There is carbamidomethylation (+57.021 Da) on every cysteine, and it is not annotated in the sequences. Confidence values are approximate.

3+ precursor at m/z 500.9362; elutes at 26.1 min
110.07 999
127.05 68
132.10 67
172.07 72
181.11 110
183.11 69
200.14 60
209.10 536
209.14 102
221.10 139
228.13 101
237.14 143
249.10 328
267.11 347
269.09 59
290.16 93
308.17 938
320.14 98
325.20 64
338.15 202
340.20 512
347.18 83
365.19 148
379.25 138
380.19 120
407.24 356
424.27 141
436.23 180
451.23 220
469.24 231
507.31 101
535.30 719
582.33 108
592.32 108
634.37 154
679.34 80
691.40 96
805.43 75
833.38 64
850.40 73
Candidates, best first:
1) VAHVQVGNNLEHAL (confidence 99%)
PTMs: none; Chemical formula: C65H105N21O20; Matched intensity: 86%; Cleavages seen: 9 of 13; Protein: Cyclic di-AMP receptor B (darB, O31698); Position in protein: 24-37; Protein's organism: Bacillus subtilis; Cleavage: one end was not made by the enzyme
What each peak is: 110.07 -> imm. H | 132.10 -> y1+ | 172.07 -> GN internal | 181.11 -> AH-CO internal | 200.14 -> VQ-CO internal | 209.10 -> AH internal | 228.13 -> VQ internal | 237.14 -> HV internal | 249.10 -> EH-H2O internal | 267.11 -> EH internal | 290.16 -> b3-H2O+ | 308.17 -> b3+ | 320.14 -> EHA-H2O internal | 338.15 -> EHA internal | 340.20 -> y3+ | 365.19 -> HVQ internal | 379.25 -> a4+ | 380.19 -> LEH internal | 407.24 -> b4+ | 451.23 -> y4-H2O+ | 469.24 -> y4+ | 507.31 -> a5+ | 535.30 -> b5+ | 582.33 -> y5+ | 634.37 -> b6+ | 679.34 -> y6-NH3+ | 805.43 -> b8+ | 850.40 -> y8-NH3+

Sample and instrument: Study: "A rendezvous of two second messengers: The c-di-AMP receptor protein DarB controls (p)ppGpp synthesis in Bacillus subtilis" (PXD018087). The sample derives from Bacillus subtilis subsp. subtilis str. 168. Recorded for this sample: strain: 168; material: affinity pull-down eluate; extract: SDS-PAGE gel band, in-gel trypsin digest. Digestion of the proteins employed trypsin. The experiment used HCD for fragmentation.